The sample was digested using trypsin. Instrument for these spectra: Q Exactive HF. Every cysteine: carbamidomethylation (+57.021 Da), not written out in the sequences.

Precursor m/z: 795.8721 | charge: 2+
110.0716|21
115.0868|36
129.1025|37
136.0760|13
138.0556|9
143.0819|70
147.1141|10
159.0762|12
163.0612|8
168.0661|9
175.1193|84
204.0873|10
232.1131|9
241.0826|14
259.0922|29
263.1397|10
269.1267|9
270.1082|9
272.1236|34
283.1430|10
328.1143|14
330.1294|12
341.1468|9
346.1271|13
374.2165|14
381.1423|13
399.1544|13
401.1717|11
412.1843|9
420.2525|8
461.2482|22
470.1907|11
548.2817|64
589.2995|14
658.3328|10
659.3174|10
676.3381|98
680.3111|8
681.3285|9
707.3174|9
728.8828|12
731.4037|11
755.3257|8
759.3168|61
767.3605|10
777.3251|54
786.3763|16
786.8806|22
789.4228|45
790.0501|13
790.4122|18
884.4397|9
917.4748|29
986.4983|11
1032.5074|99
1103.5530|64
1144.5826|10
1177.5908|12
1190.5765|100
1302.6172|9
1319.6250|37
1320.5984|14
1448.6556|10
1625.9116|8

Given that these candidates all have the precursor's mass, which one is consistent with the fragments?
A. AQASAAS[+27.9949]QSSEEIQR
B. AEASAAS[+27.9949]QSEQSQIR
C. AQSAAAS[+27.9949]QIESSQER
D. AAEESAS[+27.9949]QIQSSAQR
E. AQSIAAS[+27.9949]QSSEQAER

AAEESAS[+27.9949]QIQSSAQR, option D. Number of matched b and y ions: 2 for A, 3 for B, 1 for C, 15 for D and 1 for E.

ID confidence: 90%
Fragment assignments: y11 (1190.5765) | y9 (1032.5074) | y6 (676.3381) | y1 (175.1193) | b2 (143.0819) | y5 (548.2817) | y10 (1103.5530) | y7 (789.4228) | y12 (1319.6250) | a2 (115.0868) | b3 (272.1236) | int. EE (259.0922) | y8 (917.4748) | y4 (461.2482) | p-H2O 2+ (786.8806) | y3 (374.2165) | int. EES-H2O (328.1143) | int. EE-H2O (241.0826) | int. EES (346.1271) | int. AEE (330.1294) | int. SA (159.0762) | b5-H2O (470.1907) | b4 (401.1717) | y6-NH3 (659.3174) | y13 (1448.6556) | y6-H2O (658.3328) | y12-NH3 (1302.6172)